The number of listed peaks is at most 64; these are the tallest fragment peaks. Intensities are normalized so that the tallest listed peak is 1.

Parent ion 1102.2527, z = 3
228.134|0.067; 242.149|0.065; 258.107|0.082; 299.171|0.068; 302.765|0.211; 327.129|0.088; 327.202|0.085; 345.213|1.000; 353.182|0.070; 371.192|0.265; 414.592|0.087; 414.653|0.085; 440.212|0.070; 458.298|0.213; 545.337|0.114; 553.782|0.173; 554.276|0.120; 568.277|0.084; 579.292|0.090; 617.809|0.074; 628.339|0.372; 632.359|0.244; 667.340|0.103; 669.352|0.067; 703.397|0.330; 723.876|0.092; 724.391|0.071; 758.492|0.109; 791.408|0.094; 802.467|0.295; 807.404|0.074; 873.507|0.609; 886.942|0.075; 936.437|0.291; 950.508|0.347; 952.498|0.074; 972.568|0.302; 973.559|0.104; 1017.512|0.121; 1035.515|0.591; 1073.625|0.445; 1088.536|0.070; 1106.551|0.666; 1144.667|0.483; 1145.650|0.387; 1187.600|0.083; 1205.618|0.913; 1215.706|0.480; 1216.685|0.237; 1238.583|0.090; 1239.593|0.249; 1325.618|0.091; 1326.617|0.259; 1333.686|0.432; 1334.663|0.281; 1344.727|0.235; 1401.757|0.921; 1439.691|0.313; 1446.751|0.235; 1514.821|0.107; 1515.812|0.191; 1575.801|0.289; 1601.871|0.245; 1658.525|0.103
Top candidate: EALQHLDEVAVQLEQSLGEAATVAVASSLPTK
Reliability: 99%
Intensity explained: 74%
Bond coverage: 24 of 31
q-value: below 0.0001
Measured neutral mass: 3303.736 Da
Residues the ladder does not order: E1-H5, L6-D7, P30-K32
What each peak is: 228.134 is VQ internal, 242.149 is LQ internal, 258.107 is EQ internal, 299.171 is AVQ internal, 327.202 is y3-H2O, 345.213 is y3, 353.182 is QLE-H2O internal, 371.192 is QLE internal, 458.298 is y4, 545.337 is y5, 553.782 is b10 2+, 579.292 is b5, 632.359 is y6, 667.340 is b12 2+, 703.397 is y7, 723.876 is b13 2+, 802.467 is y8, 807.404 is b7, 873.507 is y9, 886.942 is b16-H2O 2+, 936.437 is b8, 952.498 is b17 2+, 972.568 is y10, 1017.512 is b9-H2O, 1035.515 is b9, 1073.625 is y11, 1088.536 is b10-H2O, 1106.551 is b10, 1144.667 is y12, 1187.600 is b11-H2O, 1205.618 is b11, 1215.706 is y13, 1333.686 is b12, 1344.727 is y14, 1401.757 is y15, 1446.751 is b13, 1514.821 is y16, 1515.812 is y16 M+1, 1575.801 is b14, 1601.871 is y17

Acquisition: Sample origin: Drosophila melanogaster. Experimental condition: material: flight muscle. Protein digestion was performed with trypsin. Spectra from Q Exactive HF, fragmentation method HCD.